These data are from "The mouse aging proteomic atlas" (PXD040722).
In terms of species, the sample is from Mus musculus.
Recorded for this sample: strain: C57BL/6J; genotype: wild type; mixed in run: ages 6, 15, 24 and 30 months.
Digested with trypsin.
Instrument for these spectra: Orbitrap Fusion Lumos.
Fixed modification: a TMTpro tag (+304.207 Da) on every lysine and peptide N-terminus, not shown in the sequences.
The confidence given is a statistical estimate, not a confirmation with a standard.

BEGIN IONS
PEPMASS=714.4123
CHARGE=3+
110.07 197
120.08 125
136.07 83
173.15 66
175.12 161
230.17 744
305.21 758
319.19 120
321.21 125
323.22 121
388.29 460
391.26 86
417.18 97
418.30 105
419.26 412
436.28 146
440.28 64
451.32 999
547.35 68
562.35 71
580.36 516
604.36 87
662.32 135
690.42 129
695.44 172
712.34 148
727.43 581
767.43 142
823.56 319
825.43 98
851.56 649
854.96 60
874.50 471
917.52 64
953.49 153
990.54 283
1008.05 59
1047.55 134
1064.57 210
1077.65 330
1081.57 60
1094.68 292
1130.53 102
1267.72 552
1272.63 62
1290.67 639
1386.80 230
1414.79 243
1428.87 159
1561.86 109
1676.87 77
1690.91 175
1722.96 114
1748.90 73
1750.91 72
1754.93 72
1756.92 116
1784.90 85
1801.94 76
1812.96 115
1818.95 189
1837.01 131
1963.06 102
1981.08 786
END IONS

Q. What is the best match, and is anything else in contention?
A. NKPEW[+3.9949]FFEK
Conf.: 0.90

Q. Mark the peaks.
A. F immonium at 120.08; intact tag at 305.21; a1 at 391.26; int PEW[+3.9949] at 417.18; b1 at 419.26; y1 at 451.32; y2-H2O at 562.35; y2 at 580.36; y3 at 727.43; a2 at 823.56; b2 at 851.56; y4 at 874.50; y5-NH3 at 1047.55; y5 at 1064.57; b4 at 1077.65; b5 at 1267.72; y7 at 1290.67; a6 at 1386.80; b6 at 1414.79; b7 at 1561.86; b8 at 1690.91; y8 at 1722.96

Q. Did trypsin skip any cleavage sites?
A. No site was missed.

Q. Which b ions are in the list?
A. b1, b2, b4, b5, b6, b7 and b8.

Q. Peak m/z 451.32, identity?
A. That's y1 at m/z 451.32, in other words the last residue (K), charge 1+.